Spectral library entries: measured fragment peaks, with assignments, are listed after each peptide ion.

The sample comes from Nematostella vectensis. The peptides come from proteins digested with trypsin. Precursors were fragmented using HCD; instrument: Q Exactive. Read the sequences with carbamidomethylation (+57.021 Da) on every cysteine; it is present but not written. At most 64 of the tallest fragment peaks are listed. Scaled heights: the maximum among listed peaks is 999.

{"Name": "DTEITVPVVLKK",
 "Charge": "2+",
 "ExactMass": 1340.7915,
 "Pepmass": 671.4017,
 "mzs": [101.0712, 102.0552, 110.0716, 120.0808, 129.1023, 130.0865, 133.0429, 136.0757, 141.1019, 143.1179, 144.0656, 147.1125, 175.1191, 185.0922, 189.0871, 197.1285, 199.0714, 215.0849, 215.1390, 217.0817, 227.1024, 228.1343, 231.0965, 232.1114, 242.1860, 260.1064, 275.2078, 288.2025, 296.1970, 301.1871, 326.1696, 328.1138, 346.1241, 388.1648, 388.2912, 409.2813, 459.2083, 467.7450, 487.3604, 528.2313, 537.3754, 542.2449, 557.7983, 560.2533, 606.3724, 615.7928, 641.3160, 681.3495, 681.8501, 683.4808, 730.8826, 731.3758, 782.5483, 812.4113, 812.9149, 831.4403, 867.9312, 868.4292, 876.4465, 876.9425, 883.5958, 996.6798, 1114.5886, 1125.7301],
 "intensities": [77, 258, 528, 94, 334, 91, 107, 125, 83, 74, 98, 175, 195, 72, 270, 167, 622, 114, 198, 343, 79, 151, 97, 633, 76, 186, 154, 147, 314, 81, 112, 999, 851, 105, 160, 165, 142, 89, 97, 72, 147, 201, 141, 95, 108, 174, 84, 116, 157, 962, 89, 209, 289, 131, 306, 79, 114, 190, 162, 384, 961, 317, 94, 93],
 "assignment": ["", "E immonium", "", "", "y1-H2O", "y1-NH3", "", "", "", "", "", "y1", "", "", "a2", "internal VP", "b2-H2O", "", "internal IT", "b2", "", "", "internal TE", "", "internal LK", "", "y2", "", "internal VPV", "", "", "b3-H2O", "b3", "", "y3", "internal PVVL", "b4", "", "y4", "", "internal PVVLK", "b5-H2O", "", "b5", "", "", "b6-H2O", "", "", "y6", "", "", "y7", "", "", "", "", "", "", "", "y8", "y9", "", "y10"]}
Assignment confidence: 99%

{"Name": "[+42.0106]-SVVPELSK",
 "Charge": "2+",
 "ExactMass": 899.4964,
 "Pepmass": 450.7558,
 "mzs": [70.0658, 72.0814, 84.0449, 84.0813, 86.0969, 87.0558, 101.0713, 102.0553, 110.0717, 120.0809, 129.0660, 129.1023, 130.0864, 136.0757, 147.1128, 159.0916, 171.1491, 173.1288, 175.1190, 183.1128, 185.1649, 192.1020, 196.1447, 197.1286, 199.1438, 211.1075, 214.1543, 225.1233, 226.1545, 227.1025, 229.1179, 234.1445, 244.1654, 254.1493, 255.1449, 272.1724, 287.1653, 291.6713, 302.1133, 311.7045, 327.2135, 339.1667, 340.1878, 347.2288, 357.2493, 359.2031, 361.2387, 381.6710, 430.1976, 440.2994, 441.2476, 457.3245, 472.2890, 498.2352, 525.2438, 554.3411, 573.3240, 583.3198, 600.3466, 638.3273, 639.4303, 650.3990, 658.3586, 672.3922],
 "intensities": [262, 999, 123, 130, 817, 43, 88, 48, 78, 98, 35, 159, 44, 144, 133, 188, 74, 33, 76, 67, 41, 36, 60, 189, 41, 304, 43, 47, 107, 103, 170, 39, 458, 38, 74, 34, 76, 32, 58, 32, 110, 42, 48, 65, 81, 52, 64, 32, 56, 62, 110, 39, 52, 48, 42, 114, 332, 154, 72, 43, 42, 35, 35, 35],
 "assignment": ["P immonium", "V immonium", "E-H2O immonium", "K-NH3 immonium", "L/I immonium", "", "", "a1", "", "", "", "y1-H2O", "y1-NH3", "", "y1", "", "internal VV-CO", "", "", "", "", "", "", "internal VP", "internal VV", "b2-H2O", "", "", "", "internal PE", "b2", "y2", "", "", "", "", "y5^2", "", "", "", "", "", "internal PEL", "y3", "", "", "", "", "", "", "", "", "", "", "", "", "y5", "", "", "", "", "", "", "y6"]}
Assignment confidence: 99%

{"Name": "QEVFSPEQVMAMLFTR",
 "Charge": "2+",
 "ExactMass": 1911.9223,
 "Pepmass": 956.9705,
 "mzs": [146.9652, 147.0765, 167.0817, 175.1192, 195.0763, 199.1073, 207.1132, 212.1027, 213.0870, 217.0972, 227.1026, 230.1136, 235.1078, 240.0978, 241.0813, 247.1436, 258.1085, 276.1338, 276.1662, 311.1700, 312.1557, 334.1776, 339.1660, 340.1482, 355.1611, 357.1766, 399.1872, 404.1916, 423.2351, 442.1933, 454.2327, 458.2415, 459.2247, 486.2357, 487.2223, 492.2054, 503.2608, 504.2444, 536.3190, 555.2569, 556.2458, 573.2675, 574.2556, 591.2785, 653.3152, 656.3041, 661.8336, 667.3601, 705.3493, 738.3968, 869.4354, 938.9649, 947.9622, 948.4628, 968.5054, 1027.4880, 1096.5620, 1153.6283, 1225.6106, 1305.6351, 1322.6582, 1409.6913, 1556.7596, 1655.8320],
 "intensities": [50, 39, 29, 75, 62, 33, 43, 89, 58, 29, 63, 162, 90, 254, 111, 36, 543, 41, 66, 30, 97, 45, 230, 220, 112, 456, 34, 38, 118, 36, 53, 49, 42, 101, 71, 40, 30, 52, 101, 68, 44, 83, 65, 44, 38, 27, 114, 108, 47, 137, 274, 36, 194, 308, 185, 30, 168, 30, 70, 31, 999, 468, 365, 127],
 "assignment": ["", "", "", "y1", "", "internal PE-CO", "internal FS-CO", "", "", "internal FS-H2O", "internal PE", "a2", "internal FS", "b2-H2O", "b2-NH3", "internal VF", "b2", "", "y2", "", "", "internal VFS", "b3-H2O", "b3-NH3", "internal PEQ", "b3", "", "", "y3", "internal SPEQ", "internal PEQV", "", "", "b4-H2O", "b4-NH3", "", "", "b4", "y4", "", "", "b5-H2O", "b5-NH3", "b5", "y11-NH3^2", "internal PEQVMA", "y11^2", "y5", "y12^2", "y6", "y7", "", "prec-H2O^2", "prec-NH3^2", "y8", "", "y9", "", "y10", "y11-NH3", "y11", "y12", "y13", "y14"]}
Assignment confidence: 99%

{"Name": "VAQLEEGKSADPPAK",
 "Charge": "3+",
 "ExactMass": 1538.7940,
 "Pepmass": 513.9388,
 "mzs": [110.0716, 129.0656, 129.1024, 130.0653, 130.0864, 132.0806, 136.0757, 143.1179, 147.1129, 159.0918, 167.0932, 170.0598, 171.1129, 175.1193, 183.1491, 186.1238, 197.1278, 200.1026, 201.1232, 211.1436, 243.1328, 276.1564, 284.1607, 299.1716, 308.1710, 315.2011, 354.1971, 387.1921, 394.2438, 409.7104, 412.2556, 430.2647, 459.2173, 493.5300, 504.8806, 508.5366, 588.2626, 599.7277, 613.7250, 615.3358, 621.3226, 634.2543, 643.2356, 657.2322, 663.7782, 676.3411, 676.8375, 677.7626, 678.2764, 685.3501, 690.3520, 692.7667, 697.7621, 699.2894, 706.7675, 717.3044, 720.8681, 724.3962, 830.3887, 940.4319, 941.4236, 958.4428, 1029.4865, 1128.5391],
 "intensities": [138, 36, 539, 108, 90, 61, 50, 223, 111, 246, 82, 37, 169, 58, 102, 41, 45, 82, 42, 35, 46, 34, 124, 66, 113, 102, 116, 44, 48, 37, 999, 37, 47, 44, 45, 126, 61, 33, 33, 222, 42, 38, 35, 160, 43, 36, 43, 67, 47, 96, 64, 37, 34, 43, 205, 41, 93, 88, 89, 48, 94, 58, 98, 33],
 "assignment": ["", "", "y1-H2O", "", "y1-NH3", "", "", "a2", "y1", "", "", "", "b2", "", "", "", "", "", "y2-NH3", "", "", "", "", "b3", "", "y3", "", "", "b4-H2O", "", "b4", "", "", "", "", "", "", "", "", "", "y12^2", "", "", "", "", "y13-H2O^2", "y13-NH3^2", "", "", "y7", "", "", "", "", "", "", "y14^2", "", "", "", "", "", "", ""]}
Assignment confidence: 99%

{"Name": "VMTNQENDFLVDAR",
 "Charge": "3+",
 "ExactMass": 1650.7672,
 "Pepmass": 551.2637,
 "mzs": [116.0707, 120.0810, 129.0660, 129.1024, 130.0863, 136.0757, 143.1179, 147.1129, 155.0811, 155.1177, 158.0926, 159.0919, 175.1190, 185.1645, 197.1283, 201.1231, 203.1211, 204.1340, 207.1137, 213.1600, 215.1388, 225.0979, 226.0824, 229.1292, 230.0763, 231.1154, 233.1648, 235.1062, 244.1650, 246.1560, 260.1973, 264.6324, 275.1720, 292.1295, 317.2180, 344.1567, 361.1831, 377.2207, 414.7401, 460.2516, 479.2602, 480.2696, 543.7755, 546.2686, 557.2461, 573.3355, 575.3329, 587.3165, 595.2970, 626.3300, 686.2758, 702.2743, 704.8361, 720.4051, 723.3849, 781.3812, 835.4310, 853.4385, 854.4440, 910.4064, 915.3537, 932.3719, 949.4765, 969.4641],
 "intensities": [38, 748, 40, 164, 57, 157, 39, 109, 35, 136, 47, 70, 158, 79, 71, 39, 171, 40, 35, 35, 168, 32, 41, 37, 33, 94, 40, 67, 74, 999, 37, 38, 41, 161, 80, 62, 243, 69, 33, 441, 59, 38, 32, 32, 41, 412, 31, 32, 55, 37, 40, 37, 33, 122, 61, 38, 65, 41, 49, 38, 32, 85, 52, 34],
 "assignment": ["", "F immonium", "", "", "", "", "", "", "", "", "y1-NH3", "", "y1", "internal LV-CO", "", "", "a2", "", "", "internal LV", "", "", "", "y2-NH3", "internal ND", "b2", "", "", "", "y2", "", "", "", "", "", "y3-NH3", "y3", "", "", "y4", "", "", "", "", "", "y5", "", "", "", "", "b6-NH3", "", "", "y6", "", "", "y7", "", "", "", "b8-NH3", "b8", "y8", ""]}
Assignment confidence: 99%